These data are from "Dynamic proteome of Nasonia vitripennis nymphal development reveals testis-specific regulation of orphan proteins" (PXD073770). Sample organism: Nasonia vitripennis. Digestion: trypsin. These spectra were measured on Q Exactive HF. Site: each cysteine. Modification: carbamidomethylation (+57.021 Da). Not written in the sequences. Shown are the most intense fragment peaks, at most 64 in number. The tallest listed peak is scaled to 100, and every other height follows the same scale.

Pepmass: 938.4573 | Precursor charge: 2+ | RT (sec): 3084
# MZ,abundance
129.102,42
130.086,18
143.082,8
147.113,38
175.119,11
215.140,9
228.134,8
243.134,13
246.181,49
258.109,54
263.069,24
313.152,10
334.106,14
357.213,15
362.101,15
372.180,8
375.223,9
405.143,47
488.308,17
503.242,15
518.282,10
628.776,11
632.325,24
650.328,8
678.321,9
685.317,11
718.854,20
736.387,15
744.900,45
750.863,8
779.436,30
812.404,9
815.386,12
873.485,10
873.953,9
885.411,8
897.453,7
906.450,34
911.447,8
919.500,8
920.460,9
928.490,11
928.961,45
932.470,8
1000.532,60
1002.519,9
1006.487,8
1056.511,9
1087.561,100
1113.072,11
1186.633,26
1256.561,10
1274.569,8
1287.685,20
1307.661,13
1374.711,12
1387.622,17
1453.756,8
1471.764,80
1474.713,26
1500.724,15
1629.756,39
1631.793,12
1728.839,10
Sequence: AADM(+15.99)PSTVSPSAINLEEK
Reliability: very high
Also possible: none in contention
Chemical formula: C78H130N20O31S; Calculated mass: 1874.8932 Da; Mass error: +3.7 ppm; Matched intensity: 52%; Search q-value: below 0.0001; Order not fixed by the main ion series: P10-I13, L15-E17
Peak labels:
| m/z | ion |
|---|---|
| 129.102 | y1-H2O |
| 130.086 | y1-NH3 |
| 143.082 | b2 |
| 147.113 | y1 |
| 215.140 | internal LE-CO |
| 228.134 | internal IN |
| 243.134 | internal LE |
| 258.109 | b3 |
| 263.069 | internal DM(+15.99) |
| 334.106 | internal ADM(+15.99) |
| 372.180 | internal LEE |
| 405.143 | b4 |
| 518.282 | y4 |
| 632.325 | y5 |
| 736.387 | y14(2+) |
| 906.450 | parent-CH4SO(2+) |
| 1000.532 | y9 |
| 1087.561 | y10 |
| 1186.633 | y11 |
| 1287.685 | y12 |
| 1374.711 | y13 |
| 1453.756 | y14-H2O |
| 1471.764 | y14 |